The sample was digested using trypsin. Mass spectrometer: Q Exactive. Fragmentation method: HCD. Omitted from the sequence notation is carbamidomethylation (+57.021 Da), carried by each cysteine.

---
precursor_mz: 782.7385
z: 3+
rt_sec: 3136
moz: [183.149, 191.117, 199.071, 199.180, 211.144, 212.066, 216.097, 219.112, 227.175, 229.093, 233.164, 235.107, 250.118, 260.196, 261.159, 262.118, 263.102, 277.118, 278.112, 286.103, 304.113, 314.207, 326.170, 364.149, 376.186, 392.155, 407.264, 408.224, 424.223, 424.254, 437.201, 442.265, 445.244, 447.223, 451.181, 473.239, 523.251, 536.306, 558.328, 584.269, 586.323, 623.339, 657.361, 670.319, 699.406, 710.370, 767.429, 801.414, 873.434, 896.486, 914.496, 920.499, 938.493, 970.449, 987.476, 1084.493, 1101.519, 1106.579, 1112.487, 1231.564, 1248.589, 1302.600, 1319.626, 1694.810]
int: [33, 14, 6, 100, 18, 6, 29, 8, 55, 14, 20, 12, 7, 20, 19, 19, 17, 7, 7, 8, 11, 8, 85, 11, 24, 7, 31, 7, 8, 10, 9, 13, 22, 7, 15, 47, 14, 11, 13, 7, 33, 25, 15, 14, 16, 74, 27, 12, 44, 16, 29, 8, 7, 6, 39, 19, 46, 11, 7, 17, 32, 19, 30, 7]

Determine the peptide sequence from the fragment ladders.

From precursor m/z 782.7385 and charge 3+, the neutral mass comes to 2345.194 Da.

From the C-terminus, the y series, with water plus one proton (19.018) as its origin:
y2 260.196: +241.178 = perhaps K + L/I (order unknown)
y3 407.264: +147.068 = F
y4 536.306: +129.042 = E
y5 623.339: +87.033 = S
y6 710.370: +87.031 = S
y7 873.434: +163.064 = Y
y8 987.476: +114.042 = N
y9 1101.519: +114.043 = N
y10 1248.589: +147.070 = F
y11 1319.626: +71.037 = A
y 1694.810: +375.184 = an unread stretch
Going from the last y ion to the whole peptide (MH+): 651.39 = an unread stretch

b-ion ladder, read starting at the N-terminus, from a single proton (1.007):
b2 227.175: +226.168 = tentatively L/I + L/I
b3 314.207: +87.032 = S
b4 442.265: +128.058 = Q
b 767.429: +325.164 = an unread stretch
b 914.496: +147.067 = F

From b 442.265, y 1694.810 and the neutral mass: 210.13 = perhaps L/I + P (order unknown)
From b 767.429, y 1694.810 and the neutral mass: 115.03 = D
From b 914.496, y 1319.626 and the neutral mass: 113.09 = L/I

Combined: {226.168}SQ{210.13}DFLAFNNYSSEF{241.178}. These steps give only the mass of each gap. Mass does not tell L from I, so L stands for either.

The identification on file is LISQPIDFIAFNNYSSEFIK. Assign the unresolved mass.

LI accounts for the 226.168 gap (calc. 226.168).
PI accounts for the 210.13 gap (calc. 210.137).
IK accounts for the 241.178 gap (calc. 241.179).
Calculated mass 2345.194 Da; observed 2345.194 Da.

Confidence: 0.99
Assignments: internal PI-CO at 183.149, internal AF-CO at 191.117, a2+ at 199.180, internal PI at 211.144, internal SQ at 216.097, internal AF at 219.112, b2+ at 227.175, internal NN at 229.093, internal FI-CO at 233.164, internal DF-CO at 235.107, internal NY-CO at 250.118, y2+ at 260.196, internal FI at 261.159, internal FN at 262.118, internal DF at 263.102, internal EF at 277.118, internal NY at 278.112, internal SSE-H2O at 286.103, internal SSE at 304.113, b3+ at 314.207, internal PID at 326.170, internal SEF at 364.149, internal IDF at 376.186, internal NNY at 392.155, y3+ at 407.264, b4-H2O+ at 424.254, b4+ at 442.265, internal DFIA at 447.223, internal SSEF at 451.181, internal PIDF at 473.239, y4+ at 536.306, internal PIDFI at 586.323, y5+ at 623.339, internal PIDFIA at 657.361, y6+ at 710.370, b7+ at 767.429, y7+ at 873.434, b8-H2O+ at 896.486, b8+ at 914.496, y8-NH3+ at 970.449, y8+ at 987.476, y9-NH3+ at 1084.493, y9+ at 1101.519, y10-NH3+ at 1231.564, y10+ at 1248.589, y11-NH3+ at 1302.600, y11+ at 1319.626, y14+ at 1694.810